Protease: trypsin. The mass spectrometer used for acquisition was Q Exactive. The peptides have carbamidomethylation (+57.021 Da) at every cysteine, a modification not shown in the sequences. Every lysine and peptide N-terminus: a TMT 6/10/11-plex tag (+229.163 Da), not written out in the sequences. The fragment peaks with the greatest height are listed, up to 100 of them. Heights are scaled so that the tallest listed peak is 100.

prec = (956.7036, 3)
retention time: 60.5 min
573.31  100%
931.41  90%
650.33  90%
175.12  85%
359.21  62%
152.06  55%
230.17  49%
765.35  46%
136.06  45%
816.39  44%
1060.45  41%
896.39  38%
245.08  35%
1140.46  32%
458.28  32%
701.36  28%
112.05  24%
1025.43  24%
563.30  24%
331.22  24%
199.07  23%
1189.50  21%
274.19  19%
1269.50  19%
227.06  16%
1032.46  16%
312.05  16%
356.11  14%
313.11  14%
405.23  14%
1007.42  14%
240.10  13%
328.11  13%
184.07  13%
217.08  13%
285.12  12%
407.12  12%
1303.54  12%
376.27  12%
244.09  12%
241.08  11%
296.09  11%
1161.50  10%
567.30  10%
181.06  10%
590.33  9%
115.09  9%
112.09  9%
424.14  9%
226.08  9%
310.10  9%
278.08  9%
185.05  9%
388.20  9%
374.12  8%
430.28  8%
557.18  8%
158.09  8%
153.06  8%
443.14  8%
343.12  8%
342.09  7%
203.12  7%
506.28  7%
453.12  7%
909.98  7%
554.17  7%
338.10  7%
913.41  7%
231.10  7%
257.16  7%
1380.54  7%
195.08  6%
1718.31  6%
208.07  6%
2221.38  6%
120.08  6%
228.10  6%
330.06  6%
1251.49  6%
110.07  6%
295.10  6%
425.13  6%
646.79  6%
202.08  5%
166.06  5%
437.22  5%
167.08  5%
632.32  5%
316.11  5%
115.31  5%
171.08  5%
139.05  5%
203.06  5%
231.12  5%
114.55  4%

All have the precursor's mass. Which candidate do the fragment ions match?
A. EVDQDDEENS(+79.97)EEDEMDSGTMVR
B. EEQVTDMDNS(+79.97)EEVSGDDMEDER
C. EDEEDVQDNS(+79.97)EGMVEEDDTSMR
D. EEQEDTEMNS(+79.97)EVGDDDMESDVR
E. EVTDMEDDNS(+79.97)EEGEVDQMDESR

Option: A; peptide: EVDQDDEENS(+79.97)EEDEMDSGTMVR. The matched b and y ions number 21 for A, 2 for B, 5 for C, 3 for D and 3 for E.

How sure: high, 99%
Marked peaks: 112.09 Imm-R-NH3, 158.09 y1-NH3, 175.12 y1, 185.05 int. DS-H2O, 203.06 int. DS, 203.12 y3^2+, 217.08 int. DE-CO, 227.06 int. DE-H2O, 230.17 intact tag, 231.12 int. MV, 244.09 int. DQ, 245.08 int. DE, 257.16 y2-NH3, 274.19 y2, 331.22 a1, 356.11 int. DEE-H2O, 359.21 b1, 374.12 int. DEE, 388.20 y3-NH3, 405.23 y3, 430.28 a2, 458.28 b2, 506.28 y4, 563.30 y5, 573.31 b3, 632.32 y6-H2O, 650.33 y6, 701.36 b4, 765.35 y7, 816.39 b5, 896.39 y8, 913.41 b6-H2O, 931.41 b6, 1007.42 y9-H2O, 1025.43 y9, 1032.46 a7, 1060.45 b7, 1140.46 y10, 1161.50 a8, 1189.50 b8, 1251.49 y11-H2O, 1269.50 y11, 1303.54 b9, 1380.54 y12-H2O